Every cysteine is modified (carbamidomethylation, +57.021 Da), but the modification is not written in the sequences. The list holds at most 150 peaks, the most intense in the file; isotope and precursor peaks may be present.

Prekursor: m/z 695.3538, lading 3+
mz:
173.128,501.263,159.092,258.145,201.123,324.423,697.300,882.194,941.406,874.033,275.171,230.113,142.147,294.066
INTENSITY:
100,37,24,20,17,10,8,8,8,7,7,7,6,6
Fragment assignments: {"275.171": "y2 +QK", "501.263": "y4 +PE", "201.123": "b2 +SL", "258.145": "b3 +G", "173.128": "a2", "159.092": "imm(W)"}
Best match: SLGAWNLFISEHIDPEQK
Estimated confidence: toss-up
Measured neutral mass: 2083.040 Da

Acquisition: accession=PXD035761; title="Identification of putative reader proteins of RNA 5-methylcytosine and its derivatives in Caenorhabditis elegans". The biological material was derived from Caenorhabditis elegans. Experimental condition: material: whole worm lysate, RNA bait pulldown; time: gravid adult; medium: NGM plates with E. coli HB101. Peptides were generated by digestion with trypsin. Data were collected on Q Exactive. Fragment peaks have been charge-reduced to 1+ wherever their charge could be determined.